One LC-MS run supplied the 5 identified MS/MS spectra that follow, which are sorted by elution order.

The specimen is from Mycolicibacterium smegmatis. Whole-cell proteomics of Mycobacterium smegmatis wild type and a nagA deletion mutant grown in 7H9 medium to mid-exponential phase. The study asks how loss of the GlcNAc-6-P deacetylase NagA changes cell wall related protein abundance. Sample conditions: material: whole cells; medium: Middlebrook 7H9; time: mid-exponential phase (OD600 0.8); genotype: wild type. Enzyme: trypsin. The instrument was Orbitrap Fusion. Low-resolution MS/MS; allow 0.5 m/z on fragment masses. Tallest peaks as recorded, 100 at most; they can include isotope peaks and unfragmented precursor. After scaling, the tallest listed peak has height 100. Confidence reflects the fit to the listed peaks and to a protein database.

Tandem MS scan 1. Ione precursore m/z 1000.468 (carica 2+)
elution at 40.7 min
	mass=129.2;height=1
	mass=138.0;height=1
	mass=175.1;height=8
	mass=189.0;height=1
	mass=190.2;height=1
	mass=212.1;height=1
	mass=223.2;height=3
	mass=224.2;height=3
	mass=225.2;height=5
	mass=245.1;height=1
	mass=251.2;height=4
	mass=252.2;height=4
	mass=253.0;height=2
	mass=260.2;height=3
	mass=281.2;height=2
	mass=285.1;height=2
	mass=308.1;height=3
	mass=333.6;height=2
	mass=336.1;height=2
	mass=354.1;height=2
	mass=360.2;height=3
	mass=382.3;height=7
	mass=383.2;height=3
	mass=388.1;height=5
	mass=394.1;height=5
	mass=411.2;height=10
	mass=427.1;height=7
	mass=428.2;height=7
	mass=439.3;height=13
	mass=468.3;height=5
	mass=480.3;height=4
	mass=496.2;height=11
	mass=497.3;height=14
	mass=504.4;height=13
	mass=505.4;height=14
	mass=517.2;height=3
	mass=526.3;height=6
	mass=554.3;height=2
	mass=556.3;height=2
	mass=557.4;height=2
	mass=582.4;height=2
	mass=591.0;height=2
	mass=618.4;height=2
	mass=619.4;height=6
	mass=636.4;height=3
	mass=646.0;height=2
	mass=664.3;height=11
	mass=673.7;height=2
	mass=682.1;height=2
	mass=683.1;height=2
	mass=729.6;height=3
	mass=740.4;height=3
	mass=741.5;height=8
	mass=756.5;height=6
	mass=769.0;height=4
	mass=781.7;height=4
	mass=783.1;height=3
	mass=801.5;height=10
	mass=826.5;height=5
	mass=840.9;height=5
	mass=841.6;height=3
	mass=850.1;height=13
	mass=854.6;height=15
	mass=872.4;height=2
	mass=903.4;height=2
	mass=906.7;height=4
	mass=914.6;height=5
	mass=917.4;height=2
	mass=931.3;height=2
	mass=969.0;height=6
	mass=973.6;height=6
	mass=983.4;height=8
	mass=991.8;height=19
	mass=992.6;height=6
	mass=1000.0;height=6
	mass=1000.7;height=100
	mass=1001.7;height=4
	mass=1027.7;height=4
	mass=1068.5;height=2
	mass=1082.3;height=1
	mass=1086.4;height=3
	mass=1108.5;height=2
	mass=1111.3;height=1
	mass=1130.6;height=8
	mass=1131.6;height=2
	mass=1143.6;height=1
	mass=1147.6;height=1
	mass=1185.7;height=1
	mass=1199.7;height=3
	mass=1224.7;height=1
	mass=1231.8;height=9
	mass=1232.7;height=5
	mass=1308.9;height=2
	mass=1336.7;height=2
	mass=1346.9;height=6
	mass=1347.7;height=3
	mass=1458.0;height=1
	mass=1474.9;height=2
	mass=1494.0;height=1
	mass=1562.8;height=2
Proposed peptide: MGLHSQDTSELHFENVR
Estimated confidence: secure, 99%
Formula: C84H130N26O29S; Share of listed intensity explained: 30%; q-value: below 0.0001; Taxon: Mycolicibacterium smegmatis; Neutral mass: 1998.921 Da
What each peak is: 175.1 = y1, 189.0 = b2, 388.1 = y3, 411.2 = a4, 439.3 = b4, 517.2 = y4, 526.3 = b5, 636.4 = b6-H2O, 664.3 = y5, 781.7 = y13^2, 801.5 = y6, 850.1 = y14^2, 906.7 = y15^2, 914.6 = y7, 991.8 = precursor-H2O^2, 1068.5 = b10-H2O, 1086.4 = b10, 1130.6 = y9, 1131.6 = y9 iso1, 1199.7 = b11, 1231.8 = y10, 1232.7 = y10 iso1, 1336.7 = b12, 1346.9 = y11, 1474.9 = y12

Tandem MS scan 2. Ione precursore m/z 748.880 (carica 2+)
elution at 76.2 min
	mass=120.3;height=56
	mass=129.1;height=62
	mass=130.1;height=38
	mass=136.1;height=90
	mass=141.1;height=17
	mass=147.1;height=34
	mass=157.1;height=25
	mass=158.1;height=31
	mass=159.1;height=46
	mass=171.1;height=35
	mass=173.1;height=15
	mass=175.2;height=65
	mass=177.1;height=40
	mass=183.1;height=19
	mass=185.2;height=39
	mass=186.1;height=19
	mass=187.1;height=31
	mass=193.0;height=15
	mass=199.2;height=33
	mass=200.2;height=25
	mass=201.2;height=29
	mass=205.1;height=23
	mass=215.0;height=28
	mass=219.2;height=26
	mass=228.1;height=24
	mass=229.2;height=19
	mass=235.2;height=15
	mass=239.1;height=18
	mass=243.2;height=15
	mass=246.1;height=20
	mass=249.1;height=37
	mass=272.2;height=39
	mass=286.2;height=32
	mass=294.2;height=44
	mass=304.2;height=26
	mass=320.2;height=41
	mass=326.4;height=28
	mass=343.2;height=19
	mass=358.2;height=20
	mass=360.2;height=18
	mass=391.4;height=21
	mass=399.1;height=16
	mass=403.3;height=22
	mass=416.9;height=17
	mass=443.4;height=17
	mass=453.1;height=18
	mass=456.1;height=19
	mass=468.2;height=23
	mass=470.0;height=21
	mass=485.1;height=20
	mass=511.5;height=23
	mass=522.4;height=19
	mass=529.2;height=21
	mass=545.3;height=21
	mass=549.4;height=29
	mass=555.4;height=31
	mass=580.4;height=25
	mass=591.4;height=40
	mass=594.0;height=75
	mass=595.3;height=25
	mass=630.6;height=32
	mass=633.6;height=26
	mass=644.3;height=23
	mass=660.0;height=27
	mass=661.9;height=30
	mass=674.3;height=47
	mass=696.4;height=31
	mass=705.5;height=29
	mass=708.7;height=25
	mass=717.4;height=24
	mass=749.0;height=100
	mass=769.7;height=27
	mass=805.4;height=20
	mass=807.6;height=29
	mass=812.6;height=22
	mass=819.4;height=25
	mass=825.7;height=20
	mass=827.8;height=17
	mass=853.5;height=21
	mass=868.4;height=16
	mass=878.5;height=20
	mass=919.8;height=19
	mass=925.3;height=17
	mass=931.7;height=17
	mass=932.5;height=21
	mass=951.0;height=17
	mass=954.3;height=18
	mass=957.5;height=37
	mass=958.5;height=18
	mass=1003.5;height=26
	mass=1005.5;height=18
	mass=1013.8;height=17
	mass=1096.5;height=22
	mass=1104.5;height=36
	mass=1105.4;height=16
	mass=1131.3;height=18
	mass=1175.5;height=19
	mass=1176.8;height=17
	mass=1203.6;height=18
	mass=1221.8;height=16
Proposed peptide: RDPDAPFSAFVFK
Estimated confidence: secure, 99%
Formula: C71H101N17O19; Share of listed intensity explained: 15%; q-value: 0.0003; Taxon: Mycolicibacterium smegmatis; Neutral mass: 1495.745 Da
What each peak is: 120.3 = immonium F, 129.1 = a1, 147.1 = y1, 272.2 = b2, 294.2 = y2, 522.4 = y4-H2O, 555.4 = b5, 868.4 = b8-H2O, 957.5 = b9, 958.5 = b9 iso1, 1104.5 = b10, 1105.4 = b10 iso1, 1203.6 = b11

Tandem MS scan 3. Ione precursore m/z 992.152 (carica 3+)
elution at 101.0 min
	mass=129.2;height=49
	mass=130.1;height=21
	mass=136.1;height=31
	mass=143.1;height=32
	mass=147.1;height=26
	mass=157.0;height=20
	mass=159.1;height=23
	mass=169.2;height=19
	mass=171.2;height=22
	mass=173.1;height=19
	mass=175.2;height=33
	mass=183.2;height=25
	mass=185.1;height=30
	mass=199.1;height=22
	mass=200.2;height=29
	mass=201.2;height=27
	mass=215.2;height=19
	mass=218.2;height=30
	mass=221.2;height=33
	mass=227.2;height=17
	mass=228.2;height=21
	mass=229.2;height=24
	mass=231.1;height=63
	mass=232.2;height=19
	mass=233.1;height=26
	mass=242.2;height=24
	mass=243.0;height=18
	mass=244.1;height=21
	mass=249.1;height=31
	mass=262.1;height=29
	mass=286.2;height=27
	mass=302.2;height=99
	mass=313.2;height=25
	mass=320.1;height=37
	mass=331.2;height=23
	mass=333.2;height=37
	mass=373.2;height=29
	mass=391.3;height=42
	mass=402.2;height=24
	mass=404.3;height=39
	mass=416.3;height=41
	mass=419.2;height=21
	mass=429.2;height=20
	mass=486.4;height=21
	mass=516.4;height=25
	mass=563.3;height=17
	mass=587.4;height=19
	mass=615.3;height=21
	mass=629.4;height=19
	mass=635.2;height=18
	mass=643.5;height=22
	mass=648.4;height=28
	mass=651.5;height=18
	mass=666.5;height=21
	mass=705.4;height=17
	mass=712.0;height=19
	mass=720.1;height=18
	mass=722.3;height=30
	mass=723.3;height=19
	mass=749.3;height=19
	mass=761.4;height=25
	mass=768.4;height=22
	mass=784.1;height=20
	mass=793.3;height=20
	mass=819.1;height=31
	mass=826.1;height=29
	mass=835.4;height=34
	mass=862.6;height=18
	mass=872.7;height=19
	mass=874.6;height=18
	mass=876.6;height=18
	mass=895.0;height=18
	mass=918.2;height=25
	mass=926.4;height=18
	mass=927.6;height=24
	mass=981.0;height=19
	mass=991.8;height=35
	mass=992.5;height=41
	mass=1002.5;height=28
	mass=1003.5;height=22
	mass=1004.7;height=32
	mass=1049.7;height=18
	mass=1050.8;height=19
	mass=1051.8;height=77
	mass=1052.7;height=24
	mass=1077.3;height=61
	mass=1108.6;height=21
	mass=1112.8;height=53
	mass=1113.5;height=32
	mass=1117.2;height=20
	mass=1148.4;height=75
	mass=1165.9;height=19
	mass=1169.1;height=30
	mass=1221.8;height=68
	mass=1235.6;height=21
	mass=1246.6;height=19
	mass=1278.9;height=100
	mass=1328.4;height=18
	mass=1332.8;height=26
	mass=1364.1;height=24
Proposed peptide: FTAVNFAAGSEQARYDEITAALEDSVAK
Estimated confidence: secure, 99%
Formula: C130H200N34O46; Share of listed intensity explained: 35%; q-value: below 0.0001; Taxon: Mycolicibacterium smegmatis; Neutral mass: 2973.434 Da
What each peak is: 129.2 = y1-H2O, 136.1 = immonium Y, 147.1 = y1, 200.2 = y2-H2O, 218.2 = y2, 221.2 = a2, 231.1 = b2-H2O, 249.1 = b2, 302.2 = b3-H2O, 320.1 = b3, 404.3 = y4, 419.2 = b4, 648.4 = y6, 761.4 = y7, 876.6 = y16^2, 1004.7 = y10, 1077.3 = y20^2, 1112.8 = y21^2, 1148.4 = y22^2, 1221.8 = y23^2, 1246.6 = y12, 1278.9 = y24^2, 1328.4 = y25^2, 1364.1 = y26^2

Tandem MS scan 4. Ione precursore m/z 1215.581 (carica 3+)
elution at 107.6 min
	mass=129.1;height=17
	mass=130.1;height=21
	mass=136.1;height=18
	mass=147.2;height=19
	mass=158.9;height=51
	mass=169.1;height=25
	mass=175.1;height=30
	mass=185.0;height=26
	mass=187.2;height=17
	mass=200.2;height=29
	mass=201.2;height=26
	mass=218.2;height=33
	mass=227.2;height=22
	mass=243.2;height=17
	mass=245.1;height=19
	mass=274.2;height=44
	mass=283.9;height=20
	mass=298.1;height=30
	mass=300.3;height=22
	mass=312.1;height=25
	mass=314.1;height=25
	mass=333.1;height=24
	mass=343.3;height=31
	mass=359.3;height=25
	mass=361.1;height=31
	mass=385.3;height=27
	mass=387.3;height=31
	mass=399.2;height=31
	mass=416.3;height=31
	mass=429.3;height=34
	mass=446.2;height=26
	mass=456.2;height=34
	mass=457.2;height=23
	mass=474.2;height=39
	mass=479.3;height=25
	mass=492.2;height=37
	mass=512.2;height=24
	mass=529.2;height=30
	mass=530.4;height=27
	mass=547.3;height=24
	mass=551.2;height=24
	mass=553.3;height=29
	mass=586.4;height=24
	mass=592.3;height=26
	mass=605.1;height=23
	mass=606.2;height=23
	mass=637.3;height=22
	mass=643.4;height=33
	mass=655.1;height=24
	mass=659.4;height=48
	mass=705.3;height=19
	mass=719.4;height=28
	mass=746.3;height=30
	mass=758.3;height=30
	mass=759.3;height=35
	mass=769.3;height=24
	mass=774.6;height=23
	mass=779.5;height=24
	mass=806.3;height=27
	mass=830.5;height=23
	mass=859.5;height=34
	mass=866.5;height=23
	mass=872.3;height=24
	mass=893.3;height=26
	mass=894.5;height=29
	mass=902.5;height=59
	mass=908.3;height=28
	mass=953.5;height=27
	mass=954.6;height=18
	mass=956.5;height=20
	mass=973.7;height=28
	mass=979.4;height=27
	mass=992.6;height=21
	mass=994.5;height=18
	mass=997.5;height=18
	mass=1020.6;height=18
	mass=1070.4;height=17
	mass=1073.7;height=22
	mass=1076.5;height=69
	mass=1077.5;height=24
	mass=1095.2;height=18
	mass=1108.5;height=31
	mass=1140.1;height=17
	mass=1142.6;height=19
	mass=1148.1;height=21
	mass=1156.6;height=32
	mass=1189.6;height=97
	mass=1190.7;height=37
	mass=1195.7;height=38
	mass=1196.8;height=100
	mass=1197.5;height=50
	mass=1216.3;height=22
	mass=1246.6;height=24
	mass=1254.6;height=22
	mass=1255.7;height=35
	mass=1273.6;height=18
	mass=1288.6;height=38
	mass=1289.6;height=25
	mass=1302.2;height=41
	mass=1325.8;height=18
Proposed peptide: YVPEHDSEVVVPPGFEDDPELVEIFTSAVDASR
Estimated confidence: probable, 90%
Formula: C163H242N38O57; Share of listed intensity explained: 12%; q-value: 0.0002; Taxon: Mycolicibacterium smegmatis; Neutral mass: 3643.721 Da
What each peak is: 136.1 = immonium Y, 175.1 = y1, 274.2 = y5^2, 333.1 = y3, 479.3 = b8^2, 547.3 = y5, 705.3 = y7, 806.3 = y8, 953.5 = y9, 954.6 = y9 iso1, 997.5 = y18^2 or b18-H2O^2, 1195.7 = y11, 1254.6 = b11

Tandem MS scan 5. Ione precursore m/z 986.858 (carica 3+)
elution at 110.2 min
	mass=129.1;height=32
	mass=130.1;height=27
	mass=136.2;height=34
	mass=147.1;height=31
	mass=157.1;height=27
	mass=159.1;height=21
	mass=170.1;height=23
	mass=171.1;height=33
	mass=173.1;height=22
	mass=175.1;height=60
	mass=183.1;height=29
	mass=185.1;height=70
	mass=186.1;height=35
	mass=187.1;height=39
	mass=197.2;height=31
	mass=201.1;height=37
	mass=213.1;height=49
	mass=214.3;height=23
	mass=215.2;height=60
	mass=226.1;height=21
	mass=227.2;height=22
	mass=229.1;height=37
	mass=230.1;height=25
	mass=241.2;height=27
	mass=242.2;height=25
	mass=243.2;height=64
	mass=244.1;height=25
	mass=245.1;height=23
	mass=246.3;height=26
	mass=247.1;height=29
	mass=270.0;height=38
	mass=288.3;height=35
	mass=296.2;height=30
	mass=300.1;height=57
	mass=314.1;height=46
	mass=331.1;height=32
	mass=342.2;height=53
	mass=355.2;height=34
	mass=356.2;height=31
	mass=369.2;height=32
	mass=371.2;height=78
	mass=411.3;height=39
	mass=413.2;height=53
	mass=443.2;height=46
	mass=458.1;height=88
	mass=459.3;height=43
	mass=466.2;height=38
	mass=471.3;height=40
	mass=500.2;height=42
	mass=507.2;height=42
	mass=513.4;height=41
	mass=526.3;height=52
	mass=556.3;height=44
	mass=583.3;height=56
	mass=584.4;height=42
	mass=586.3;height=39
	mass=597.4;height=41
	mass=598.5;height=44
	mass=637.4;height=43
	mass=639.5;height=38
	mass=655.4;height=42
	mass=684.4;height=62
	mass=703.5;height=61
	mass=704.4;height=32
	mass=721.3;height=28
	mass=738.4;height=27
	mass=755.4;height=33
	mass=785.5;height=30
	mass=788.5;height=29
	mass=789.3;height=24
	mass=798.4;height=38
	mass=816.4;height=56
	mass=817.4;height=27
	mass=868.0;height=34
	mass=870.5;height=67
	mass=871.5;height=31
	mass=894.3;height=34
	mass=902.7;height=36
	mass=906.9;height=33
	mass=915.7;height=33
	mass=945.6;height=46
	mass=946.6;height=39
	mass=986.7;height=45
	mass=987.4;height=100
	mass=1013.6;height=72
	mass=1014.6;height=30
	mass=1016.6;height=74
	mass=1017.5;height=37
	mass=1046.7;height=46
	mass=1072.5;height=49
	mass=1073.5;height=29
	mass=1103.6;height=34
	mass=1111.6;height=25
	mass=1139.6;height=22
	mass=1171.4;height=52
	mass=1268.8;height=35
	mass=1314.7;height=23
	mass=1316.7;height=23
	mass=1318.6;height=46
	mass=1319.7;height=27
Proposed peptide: LLTFTVVGAGPTGVEMAGQIAELADQTLR
Estimated confidence: probable, 90%
Formula: C130H216N34O42S; Share of listed intensity explained: 14%; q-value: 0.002; Taxon: Mycolicibacterium smegmatis; Neutral mass: 2957.552 Da
What each peak is: 175.1 = y1, 227.2 = b2, 288.3 = y2, 703.5 = y6, 704.4 = y6 iso1, 816.4 = y7, 817.4 = y7 iso1, 915.7 = b19^2, 945.6 = y8, 1016.6 = y9, 1017.5 = y9 iso1, 1111.6 = y10-H2O, 1139.6 = b12-H2O, 1314.7 = y12